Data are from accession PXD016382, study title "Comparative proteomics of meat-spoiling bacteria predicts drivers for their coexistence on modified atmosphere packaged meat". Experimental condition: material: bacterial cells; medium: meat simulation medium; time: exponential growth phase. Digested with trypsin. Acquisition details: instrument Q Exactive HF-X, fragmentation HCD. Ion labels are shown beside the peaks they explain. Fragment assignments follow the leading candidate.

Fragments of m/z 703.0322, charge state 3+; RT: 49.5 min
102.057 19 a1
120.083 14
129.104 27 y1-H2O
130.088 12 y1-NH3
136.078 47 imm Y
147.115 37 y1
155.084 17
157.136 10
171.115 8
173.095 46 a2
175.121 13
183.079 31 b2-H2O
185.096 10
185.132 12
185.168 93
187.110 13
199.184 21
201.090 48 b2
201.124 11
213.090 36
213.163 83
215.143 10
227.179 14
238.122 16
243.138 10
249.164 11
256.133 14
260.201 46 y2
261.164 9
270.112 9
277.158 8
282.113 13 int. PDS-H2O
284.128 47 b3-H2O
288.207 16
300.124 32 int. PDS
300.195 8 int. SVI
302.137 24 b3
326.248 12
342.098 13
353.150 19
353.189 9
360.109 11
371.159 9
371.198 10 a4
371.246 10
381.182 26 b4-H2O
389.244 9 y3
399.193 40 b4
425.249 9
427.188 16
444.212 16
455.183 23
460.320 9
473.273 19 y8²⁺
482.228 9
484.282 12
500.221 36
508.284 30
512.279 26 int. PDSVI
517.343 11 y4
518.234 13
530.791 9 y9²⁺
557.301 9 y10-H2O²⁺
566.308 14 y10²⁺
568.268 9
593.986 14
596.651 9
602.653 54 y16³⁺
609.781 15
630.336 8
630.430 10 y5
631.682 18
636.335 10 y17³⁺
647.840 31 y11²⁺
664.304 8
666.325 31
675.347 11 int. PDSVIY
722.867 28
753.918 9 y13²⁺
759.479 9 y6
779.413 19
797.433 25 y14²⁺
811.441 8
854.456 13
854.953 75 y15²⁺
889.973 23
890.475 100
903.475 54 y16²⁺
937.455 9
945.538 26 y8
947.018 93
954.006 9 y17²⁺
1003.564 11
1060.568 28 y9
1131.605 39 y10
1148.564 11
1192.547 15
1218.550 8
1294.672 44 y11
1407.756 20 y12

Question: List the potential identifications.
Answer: EATPDSVIYADGEELKEIK (confidence 99%)